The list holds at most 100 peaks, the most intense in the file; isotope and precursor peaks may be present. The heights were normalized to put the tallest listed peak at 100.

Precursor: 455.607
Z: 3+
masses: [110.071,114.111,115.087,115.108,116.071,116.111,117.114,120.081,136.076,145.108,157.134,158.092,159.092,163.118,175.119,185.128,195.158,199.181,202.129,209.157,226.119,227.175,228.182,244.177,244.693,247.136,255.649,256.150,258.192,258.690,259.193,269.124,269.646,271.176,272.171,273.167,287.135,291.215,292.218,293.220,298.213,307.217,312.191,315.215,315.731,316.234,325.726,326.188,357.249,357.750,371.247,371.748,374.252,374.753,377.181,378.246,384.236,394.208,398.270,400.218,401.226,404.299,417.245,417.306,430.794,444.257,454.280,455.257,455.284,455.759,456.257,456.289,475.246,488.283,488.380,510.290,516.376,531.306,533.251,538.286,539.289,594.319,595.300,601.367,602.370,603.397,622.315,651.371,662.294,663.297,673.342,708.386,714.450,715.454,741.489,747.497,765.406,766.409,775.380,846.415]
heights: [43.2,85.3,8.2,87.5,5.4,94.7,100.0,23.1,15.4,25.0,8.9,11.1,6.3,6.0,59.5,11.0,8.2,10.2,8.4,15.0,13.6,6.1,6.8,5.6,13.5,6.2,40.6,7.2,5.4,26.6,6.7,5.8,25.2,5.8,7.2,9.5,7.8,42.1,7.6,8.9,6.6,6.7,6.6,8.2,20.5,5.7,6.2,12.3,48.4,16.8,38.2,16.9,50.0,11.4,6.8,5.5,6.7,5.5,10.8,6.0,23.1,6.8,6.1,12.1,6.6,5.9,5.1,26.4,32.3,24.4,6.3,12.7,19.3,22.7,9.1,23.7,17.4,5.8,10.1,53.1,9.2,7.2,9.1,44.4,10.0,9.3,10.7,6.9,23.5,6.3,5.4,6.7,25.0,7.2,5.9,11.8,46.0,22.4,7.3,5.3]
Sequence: [iTRAQ4plex]-QQHLILALER
Chance of being right: 99%
Formula: C58[13C]3H105N18[15N]O16
Monoisotopic mass: 1363.8058 Da
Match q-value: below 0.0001
Source protein: WD repeat-containing protein 64 (Wdr64, Q9D565)
Protein positions: 563-572
Protein's organism: Mus musculus
Measured neutral mass: 1363.799 Da
Order taken from the database: L8-E9
Explained peaks: 110.071 immonium H, 114.111 reporter ion, 115.108 reporter ion, 116.111 reporter ion, 117.114 reporter ion, 145.108 intact tag, 158.092 y1-NH3, 175.119 y1, 269.646 b3(2+), 273.167 b1, 287.135 y2-NH3, 298.213 int(ILA), 326.188 b4(2+), 400.218 y3-NH3, 401.226 b2, 417.245 y3, 488.283 y4, 510.290 a3, 538.286 b3, 539.289 b3 iso1, 601.367 y5, 602.370 y5 iso1, 651.371 b4, 714.450 y6, 715.454 y6 iso1

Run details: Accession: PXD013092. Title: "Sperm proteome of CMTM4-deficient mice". The material is from Mus musculus. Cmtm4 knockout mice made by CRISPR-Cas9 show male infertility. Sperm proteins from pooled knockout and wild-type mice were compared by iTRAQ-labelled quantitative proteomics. Sample details: material: sperm; itraq mix: Cmtm4 knockout and wild type. For digestion, trypsin was used. Spectra from Q Exactive.